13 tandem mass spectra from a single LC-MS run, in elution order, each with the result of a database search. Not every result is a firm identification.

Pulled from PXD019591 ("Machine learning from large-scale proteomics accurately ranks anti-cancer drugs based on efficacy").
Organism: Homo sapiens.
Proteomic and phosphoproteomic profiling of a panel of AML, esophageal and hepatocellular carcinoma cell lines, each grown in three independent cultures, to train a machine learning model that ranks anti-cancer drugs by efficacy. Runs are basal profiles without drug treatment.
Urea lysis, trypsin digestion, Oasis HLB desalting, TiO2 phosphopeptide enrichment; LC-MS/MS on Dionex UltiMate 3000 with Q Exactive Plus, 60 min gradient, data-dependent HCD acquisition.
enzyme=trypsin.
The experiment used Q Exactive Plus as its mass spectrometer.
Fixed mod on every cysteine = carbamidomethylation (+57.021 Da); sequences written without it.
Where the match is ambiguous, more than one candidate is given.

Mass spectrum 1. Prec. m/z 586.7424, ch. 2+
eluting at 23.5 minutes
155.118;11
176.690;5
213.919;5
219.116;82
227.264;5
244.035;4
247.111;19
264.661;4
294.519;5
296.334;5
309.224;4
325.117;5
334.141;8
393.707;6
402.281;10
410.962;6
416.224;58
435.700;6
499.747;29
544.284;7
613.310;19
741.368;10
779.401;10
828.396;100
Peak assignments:
y4	416.224
y5	544.284
b2	247.111
b3	334.141
y6-H3PO4	613.310
y7-H3PO4	741.368
y8-H3PO4	828.396
a2	219.116
Match: M(ox)VSQS(ph)QPGSR (confidence 0.98)
Intensity explained: 71% | Backbone bonds with an ion: 4 of 9

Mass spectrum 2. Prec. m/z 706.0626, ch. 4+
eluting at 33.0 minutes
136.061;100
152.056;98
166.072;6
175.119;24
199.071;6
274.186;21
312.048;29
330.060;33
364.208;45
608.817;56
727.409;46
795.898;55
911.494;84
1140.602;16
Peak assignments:
y1	175.119
y2	274.186
y6	727.409
y6++	364.208
y8	911.494
y11	1140.602
y15++	795.898
Match: S(ph)RDESASETSTPSEHSAAPSPQVEVR (confidence 0.10); else SRDES(ph)ASETSTPSEHSAAPSPQVEVR (confidence 0.10); else SRDESASETST(ph)PSEHSAAPSPQVEVR (confidence 0.10); else SRDESAS(ph)ETSTPSEHSAAPSPQVEVR (confidence 0.10)
Localization is not certain.

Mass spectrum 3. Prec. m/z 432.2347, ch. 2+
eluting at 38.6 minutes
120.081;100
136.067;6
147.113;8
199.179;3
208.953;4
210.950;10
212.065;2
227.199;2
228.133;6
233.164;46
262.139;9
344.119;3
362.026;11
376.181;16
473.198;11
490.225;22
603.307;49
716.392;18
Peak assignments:
y1	147.113
y2	262.139
y3	376.181
y4	490.225
y5	603.307
y6	716.392
y4-NH3	473.198
a2	233.164
internal LN	228.133
internal NND	344.119
imm. F	120.081
Match: FLLNNDK (confidence 0.99)
Intensity explained: 88% | Backbone bonds with an ion: 6 of 6

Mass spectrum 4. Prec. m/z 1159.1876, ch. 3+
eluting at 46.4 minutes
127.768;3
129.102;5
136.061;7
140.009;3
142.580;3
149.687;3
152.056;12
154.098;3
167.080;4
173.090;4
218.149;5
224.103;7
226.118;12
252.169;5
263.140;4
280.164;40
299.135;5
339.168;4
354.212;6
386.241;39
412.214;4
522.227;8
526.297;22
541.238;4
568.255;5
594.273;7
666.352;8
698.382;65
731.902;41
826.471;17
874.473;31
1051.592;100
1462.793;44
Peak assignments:
y2	218.149
y4	386.241
y7	698.382
y8	826.471
y10	1051.592
y10++	526.297
y14	1462.793
y14++	731.902
y17++	874.473
b2	173.090
y1-H2O	129.102
b4-H3PO4	339.168
internal PQ	226.118
internal PSN	299.135
internal PQK	354.212
internal PQKPSQ	666.352
Match: ATS(ph)PLCTSTASMVSSS(ph)PSTPSNIPQKPSQPAAK (confidence 0.30); else ATS(ph)PLCTSTASMVSS(ph)SPSTPSNIPQKPSQPAAK (confidence 0.10); else ATS(ph)PLCTSTASMVS(ph)SSPSTPSNIPQKPSQPAAK (confidence 0.05); else ATS(ph)PLCTSTAS(ph)MVSSSPSTPSNIPQKPSQPAAK (confidence 0.05)
Localization is not certain.

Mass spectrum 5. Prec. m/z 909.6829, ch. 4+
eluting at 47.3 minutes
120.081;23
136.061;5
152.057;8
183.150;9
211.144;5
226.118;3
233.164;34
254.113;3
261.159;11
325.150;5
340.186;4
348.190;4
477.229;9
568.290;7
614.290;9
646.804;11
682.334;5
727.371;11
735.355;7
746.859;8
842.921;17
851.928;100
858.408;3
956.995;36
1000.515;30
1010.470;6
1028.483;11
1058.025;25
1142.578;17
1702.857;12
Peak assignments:
y4	477.229
y5	614.290
y6	727.371
y13++	682.334
y14++	746.859
y16	1702.857
y16++	851.928
y16+++	568.290
y18++	956.995
y19++	1000.515
y20++	1058.025
b2	261.159
b3	348.190
b8	858.408
y16-H2O++	842.921
b10-H3PO4	1028.483
a2	233.164
internal PL-CO	183.150
internal PL	211.144
internal PQ	226.118
internal PLE	340.186
imm. F	120.081
Match: FLSAQSHSTS(ph)PQGLDSPLPLEGSGAHQVLHNESK (confidence 0.70); else FLSAQSHST(ph)SPQGLDSPLPLEGSGAHQVLHNESK (confidence 0.15)
Localization is not certain.

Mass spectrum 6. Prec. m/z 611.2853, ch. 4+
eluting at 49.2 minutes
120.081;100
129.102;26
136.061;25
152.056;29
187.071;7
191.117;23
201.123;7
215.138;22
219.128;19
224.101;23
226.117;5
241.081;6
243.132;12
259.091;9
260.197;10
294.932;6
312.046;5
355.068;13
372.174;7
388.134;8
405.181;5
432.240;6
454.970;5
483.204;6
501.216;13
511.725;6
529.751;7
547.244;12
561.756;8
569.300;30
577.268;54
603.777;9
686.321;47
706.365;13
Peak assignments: none
Match: unassigned

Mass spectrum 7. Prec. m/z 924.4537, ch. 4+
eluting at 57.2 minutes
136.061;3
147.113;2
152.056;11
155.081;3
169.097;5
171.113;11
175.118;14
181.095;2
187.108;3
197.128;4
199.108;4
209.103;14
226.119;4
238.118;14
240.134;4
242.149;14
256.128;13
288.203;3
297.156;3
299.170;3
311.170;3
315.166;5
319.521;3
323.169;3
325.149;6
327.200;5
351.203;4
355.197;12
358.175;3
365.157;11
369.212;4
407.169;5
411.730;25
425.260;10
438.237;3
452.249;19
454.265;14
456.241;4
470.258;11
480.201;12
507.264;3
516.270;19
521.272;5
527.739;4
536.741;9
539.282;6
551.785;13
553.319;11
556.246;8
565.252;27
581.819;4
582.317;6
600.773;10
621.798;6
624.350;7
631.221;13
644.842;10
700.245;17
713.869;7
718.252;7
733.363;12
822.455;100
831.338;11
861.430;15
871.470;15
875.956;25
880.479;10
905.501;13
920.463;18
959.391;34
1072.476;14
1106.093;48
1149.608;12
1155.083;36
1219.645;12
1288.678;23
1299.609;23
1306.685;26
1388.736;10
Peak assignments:
y1	175.118
y2	288.203
y3	425.260
y4	553.319
y5	624.350
y7	822.455
y7++	411.730
y11++	581.819
y12	1219.645
y18++	920.463
b2	209.103
b6	631.221
b7	718.252
b8	831.338
b9	959.391
b9++	480.201
b10	1072.476
b10++	536.741
b11++	565.252
b12++	600.773
b13	1299.609
b24++	1155.083
y8-H2O	905.501
y18-H3PO4++	871.470
y24-H3PO4++	1149.608
b4-H3PO4	365.157
b7-H2O	700.245
b8-H3PO4	733.363
b8-H2O++	407.169
b10-H2O++	527.739
b11-H3PO4++	516.270
b11-H2O++	556.246
b12-H3PO4++	551.785
b14-H3PO4++	644.842
b24-H3PO4++	1106.093
internal PG	155.081
internal PA	169.097
internal LG	171.113
internal TP-H2O	181.095
internal VS	187.108
internal TP	199.108
internal GPA	226.119
internal PAS-H2O	238.118
internal PAA	240.134
internal LQ	242.149
internal PAS	256.128
internal GPAA	297.156
internal QLG	299.170
internal GAVS	315.166
internal AVSP	355.197
internal PASL	369.212
internal PTGVV	454.265
internal PGTLT	470.258
internal PAATPT	539.282
y11++ isotope	582.317
Match: AHSS(ph)PASLQLGAVSPGTLTPTGVVS(ph)GPAATPTAQHLR (confidence 0.30); else AHSS(ph)PASLQLGAVSPGTLTPT(ph)GVVSGPAATPTAQHLR (confidence 0.20); else AHSS(ph)PASLQLGAVSPGTLT(ph)PTGVVSGPAATPTAQHLR (confidence 0.15); else AHSS(ph)PASLQLGAVSPGTLTPTGVVSGPAAT(ph)PTAQHLR (confidence 0.05)
Localization is not certain.

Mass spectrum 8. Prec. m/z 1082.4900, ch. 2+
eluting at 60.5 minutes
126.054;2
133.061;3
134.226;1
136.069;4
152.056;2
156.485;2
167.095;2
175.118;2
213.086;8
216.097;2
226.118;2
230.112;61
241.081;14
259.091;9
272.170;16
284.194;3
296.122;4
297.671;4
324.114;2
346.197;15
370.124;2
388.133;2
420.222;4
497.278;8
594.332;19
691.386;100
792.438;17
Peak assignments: none
Match: unidentified

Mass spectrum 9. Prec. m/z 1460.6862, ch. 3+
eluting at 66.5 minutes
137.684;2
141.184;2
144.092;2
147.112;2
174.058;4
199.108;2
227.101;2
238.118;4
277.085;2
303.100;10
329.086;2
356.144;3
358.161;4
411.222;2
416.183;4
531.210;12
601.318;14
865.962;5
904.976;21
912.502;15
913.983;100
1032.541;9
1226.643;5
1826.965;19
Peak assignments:
y1	147.112
y5	601.318
y8	912.502
y17	1826.965
y17++	913.983
b1	174.058
b2	303.100
b3	416.183
b4	531.210
y17-H2O++	904.976
y20-H3PO4++	1032.541
internal TP	199.108
internal PE	227.101
internal PEE	356.144
internal ELD	358.161
Match: (ac)-MELDLSPPHLSSSPEDLCPAPGT(ph)PPGTPRPPDTPLPEEVK (confidence 0.45); else (ac)-MELDLSPPHLSSS(ph)PEDLCPAPGTPPGTPRPPDTPLPEEVK (confidence 0.05)
Localization is not certain.

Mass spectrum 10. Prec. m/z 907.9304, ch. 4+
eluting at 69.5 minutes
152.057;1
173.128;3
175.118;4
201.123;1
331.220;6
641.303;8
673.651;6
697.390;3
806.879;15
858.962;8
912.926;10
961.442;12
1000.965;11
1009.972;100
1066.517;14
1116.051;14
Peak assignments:
y1	175.118
y2	331.220
y14++	806.879
y16++	912.926
y17++	961.442
y17+++	641.303
y18++	1009.972
y18+++	673.651
y19++	1066.517
y20++	1116.051
b2	201.123
y18-H2O++	1000.965
b7-H3PO4	697.390
a2	173.128
Match: SIS(ph)TVNLSENSSVVIPPPDYLECLSMGAAADRR (confidence 0.35); else SIST(ph)VNLSENSSVVIPPPDYLECLSMGAAADRR (confidence 0.20); else SISTVNLSENS(ph)SVVIPPPDYLECLSMGAAADRR (confidence 0.10); else SISTVNLS(ph)ENSSVVIPPPDYLECLSMGAAADRR (confidence 0.10)
Localization is not certain.

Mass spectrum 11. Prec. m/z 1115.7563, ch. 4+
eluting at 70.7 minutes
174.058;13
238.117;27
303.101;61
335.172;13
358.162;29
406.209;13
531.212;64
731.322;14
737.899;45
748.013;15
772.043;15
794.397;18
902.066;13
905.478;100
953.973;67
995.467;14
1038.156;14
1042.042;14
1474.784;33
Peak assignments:
y13	1474.784
y13++	737.899
y17++	953.973
b1	174.058
b2	303.101
b4	531.212
b6	731.322
internal ELD	358.162
Match: (ac)-MELDLSPPHLSSS(ph)PEDLCPAPGTPPGT(ph)PRPPDTPLPEEVK (confidence 0.30); else (ac)-MELDLSPPHLSS(ph)SPEDLCPAPGTPPGT(ph)PRPPDTPLPEEVK (confidence 0.05); else (ac)-MELDLSPPHLS(ph)SSPEDLCPAPGTPPGT(ph)PRPPDTPLPEEVK (confidence 0.05); else (ac)-MELDLSPPHLSSSPEDLCPAPGT(ph)PPGT(ph)PRPPDTPLPEEVK (confidence 0.05)
Localization is not certain.

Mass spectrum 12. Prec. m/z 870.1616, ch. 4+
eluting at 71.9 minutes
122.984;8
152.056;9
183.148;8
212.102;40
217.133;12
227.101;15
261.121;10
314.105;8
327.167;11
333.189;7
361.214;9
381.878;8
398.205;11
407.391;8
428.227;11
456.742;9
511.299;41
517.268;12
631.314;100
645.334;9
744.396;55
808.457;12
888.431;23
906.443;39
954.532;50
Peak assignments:
y3	333.189
y5	517.268
y7	631.314
y8	744.396
y10	954.532
b8	906.443
b5-H3PO4	511.299
b8-H3PO4	808.457
b8-H2O	888.431
internal PN	212.102
internal PE	227.101
Match: RATS(ph)LPSIPNPFPELCSPPSQS(ph)PILGGPSSAR (confidence 0.20); else RATS(ph)LPSIPNPFPELCS(ph)PPSQSPILGGPSSAR (confidence 0.15); else RAT(ph)SLPSIPNPFPELCSPPSQS(ph)PILGGPSSAR (confidence 0.10); else RAT(ph)SLPSIPNPFPELCS(ph)PPSQSPILGGPSSAR (confidence 0.05)
Localization is not certain.

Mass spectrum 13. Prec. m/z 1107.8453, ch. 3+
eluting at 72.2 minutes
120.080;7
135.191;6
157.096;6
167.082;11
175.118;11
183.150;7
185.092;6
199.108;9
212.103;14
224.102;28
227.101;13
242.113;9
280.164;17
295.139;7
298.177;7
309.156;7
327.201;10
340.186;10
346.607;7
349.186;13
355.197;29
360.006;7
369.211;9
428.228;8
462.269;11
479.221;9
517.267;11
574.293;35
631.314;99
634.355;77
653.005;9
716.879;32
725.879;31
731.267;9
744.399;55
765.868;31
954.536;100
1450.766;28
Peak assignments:
y1	175.118
y5	517.267
y6	574.293
y7	631.314
y8	744.399
y10	954.536
y15++	765.868
y15-H3PO4++	716.879
b3-H2O	242.113
b4-H2O	355.197
internal PS-CO	157.096
internal PS-H2O	167.082
internal PS	185.092
internal PE-CO	199.108
internal PN	212.103
internal PE	227.101
internal SLP-H2O	280.164
internal SLP	298.177
internal PNP	309.156
internal PEL	340.186
imm. F	120.080
Match: ATSLPSIPNPFPELCS(ph)PPSQS(ph)PILGGPSSAR (confidence 0.20); else ATS(ph)LPSIPNPFPELCSPPSQS(ph)PILGGPSSAR (confidence 0.15); else ATSLPS(ph)IPNPFPELCSPPSQS(ph)PILGGPSSAR (confidence 0.10); else AT(ph)SLPSIPNPFPELCSPPSQS(ph)PILGGPSSAR (confidence 0.05)
Localization is not certain.